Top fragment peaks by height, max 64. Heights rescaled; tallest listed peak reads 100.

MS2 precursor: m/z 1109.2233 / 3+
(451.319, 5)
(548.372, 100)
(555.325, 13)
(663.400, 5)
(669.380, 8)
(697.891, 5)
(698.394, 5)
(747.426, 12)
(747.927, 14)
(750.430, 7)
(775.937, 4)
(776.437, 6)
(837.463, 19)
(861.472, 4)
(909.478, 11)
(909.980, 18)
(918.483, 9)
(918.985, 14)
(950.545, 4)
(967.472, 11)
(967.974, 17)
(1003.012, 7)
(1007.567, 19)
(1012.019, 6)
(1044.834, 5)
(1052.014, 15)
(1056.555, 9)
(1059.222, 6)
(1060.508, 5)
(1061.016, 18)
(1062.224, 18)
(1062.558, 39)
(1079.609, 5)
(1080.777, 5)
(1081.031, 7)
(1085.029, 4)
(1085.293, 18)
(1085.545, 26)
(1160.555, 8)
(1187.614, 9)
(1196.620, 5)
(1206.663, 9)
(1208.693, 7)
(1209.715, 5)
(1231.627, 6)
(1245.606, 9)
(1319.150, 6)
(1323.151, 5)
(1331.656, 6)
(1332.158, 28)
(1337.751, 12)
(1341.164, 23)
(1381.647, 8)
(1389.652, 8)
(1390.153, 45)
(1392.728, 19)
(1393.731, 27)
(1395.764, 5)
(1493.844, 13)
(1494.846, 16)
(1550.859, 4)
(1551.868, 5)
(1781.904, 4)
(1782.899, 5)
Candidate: (+304.21)-QK(+304.21)EDVEGVGTS(+79.97)DGEGAAGLSSDPK(+304.21) - 70%; alternatively (+304.21)-QK(+304.21)EDVEGVGT(+79.97)SDGEGAAGLSSDPK(+304.21) - 30%
Positional isomers that this scan does not fully resolve.
From protein: Anaphase-promoting complex subunit CDC26 (Cdc26, Q99JP4); Location: 32-55; Taxon: Mus musculus; Observed mass: 3324.648 Da
Assignments (best match): {"451.319": "y1", "548.372": "y2", "555.325": "b4(2+)", "663.400": "y3", "669.380": "b6(2+)", "697.891": "b7(2+)", "698.394": "b7(2+) M+1", "747.426": "b8(2+)", "747.927": "b8(2+) M+1", "750.430": "y4", "775.937": "b9(2+)", "776.437": "b9(2+) M+1", "837.463": "y5", "918.483": "b12-H3PO4(2+)", "918.985": "b12-H3PO4(2+) M+1", "950.545": "y6", "967.472": "b12(2+)", "967.974": "b12(2+) M+1", "1007.567": "y7", "1060.508": "b14(2+)", "1206.663": "y10", "1337.751": "b6", "1389.652": "b22(2+)", "1392.728": "y12", "1393.731": "y12 M+1", "1493.844": "b8", "1494.846": "b8 M+1", "1550.859": "b9", "1551.868": "b9 M+1"}

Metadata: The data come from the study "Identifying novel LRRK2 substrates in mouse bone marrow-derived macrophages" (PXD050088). Sample organism: Mus musculus. The study asks how the Parkinson's disease-linked LRRK2 G2019S variant, and a kinase-dead D1994A mutant, change LRRK2 substrate phosphorylation in mouse bone marrow-derived macrophages after lysosomal damage. Wild-type and mutant macrophages, untreated or treated with LLOMe, were compared by TMTpro 16-plex proteomics and phosphoproteomics with four replicates per condition. Conditions of this sample: material: bone marrow-derived macrophages. Digestion enzyme: trypsin. Peptides were fragmented with CID and the spectra were recorded on Orbitrap Eclipse.